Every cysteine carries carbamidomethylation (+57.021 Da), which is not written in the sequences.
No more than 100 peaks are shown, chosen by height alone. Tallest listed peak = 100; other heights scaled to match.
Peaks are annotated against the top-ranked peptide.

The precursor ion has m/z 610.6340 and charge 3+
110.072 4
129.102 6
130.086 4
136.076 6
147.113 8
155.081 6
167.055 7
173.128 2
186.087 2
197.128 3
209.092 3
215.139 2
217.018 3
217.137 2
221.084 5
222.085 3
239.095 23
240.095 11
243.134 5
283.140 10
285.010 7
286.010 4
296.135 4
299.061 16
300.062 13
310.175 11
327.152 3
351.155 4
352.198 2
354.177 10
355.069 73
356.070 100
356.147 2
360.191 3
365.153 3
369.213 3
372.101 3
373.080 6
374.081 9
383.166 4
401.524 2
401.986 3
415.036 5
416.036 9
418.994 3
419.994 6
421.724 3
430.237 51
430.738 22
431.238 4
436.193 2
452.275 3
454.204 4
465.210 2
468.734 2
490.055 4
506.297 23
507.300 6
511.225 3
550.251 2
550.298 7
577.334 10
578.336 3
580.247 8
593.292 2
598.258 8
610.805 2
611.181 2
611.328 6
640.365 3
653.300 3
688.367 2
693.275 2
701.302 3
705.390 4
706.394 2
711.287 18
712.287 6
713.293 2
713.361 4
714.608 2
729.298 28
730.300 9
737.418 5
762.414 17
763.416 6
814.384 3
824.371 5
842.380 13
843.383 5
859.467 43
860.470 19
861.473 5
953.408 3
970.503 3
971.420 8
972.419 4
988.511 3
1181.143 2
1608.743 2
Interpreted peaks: {"147.113": "y1", "310.175": "y2", "506.297": "y4", "577.334": "y5", "705.390": "y6", "762.414": "y7", "859.467": "y8", "430.237": "y8^2", "988.511": "y9", "296.135": "b3", "383.166": "b4", "454.204": "b5", "511.225": "b6", "598.258": "b7", "729.298": "b8", "365.153": "b8^2", "842.380": "b9", "971.420": "b10", "129.102": "y1-H2O", "130.086": "y1-NH3", "688.367": "y6-NH3", "421.724": "y8-NH3^2", "970.503": "y9-H2O", "436.193": "b5-H2O", "580.247": "b7-H2O", "711.287": "b8-H2O", "356.147": "b8-H2O^2", "824.371": "b9-H2O", "953.408": "b10-H2O", "701.302": "a8", "814.384": "a9", "155.081": "PG internal", "186.087": "GQ internal", "197.128": "PV internal", "215.139": "LE-CO internal", "243.134": "LE internal", "283.140": "PGQ internal", "354.177": "PGQA internal", "360.191": "PVY internal", "550.298": "PGQAPV internal", "110.072": "H immonium", "136.076": "Y immonium", "430.738": "y8^2 13C", "431.238": "y8^2 13C2", "507.300": "y4 13C", "578.336": "y5 13C", "706.394": "y6 13C", "712.287": "b8-H2O 13C", "713.293": "b8-H2O 13C2", "730.300": "b8 13C", "763.416": "y7 13C", "843.383": "b9 13C", "860.470": "y8 13C", "861.473": "y8 13C2", "972.419": "b10 13C"}
Leading candidate: TGHSAGSMLEPGQAPVYK (99%)
Elemental formula: C79H124N22O26S; Calculated monoisotopic mass: 1828.8778 Da; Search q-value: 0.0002

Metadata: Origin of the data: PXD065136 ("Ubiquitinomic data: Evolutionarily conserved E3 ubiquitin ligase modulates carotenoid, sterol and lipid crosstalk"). The specimen is from Phaffia rhodozyma. Protein digestion was performed with trypsin. Mass spectrometer: Q Exactive HF-X. Fragmentation method: HCD.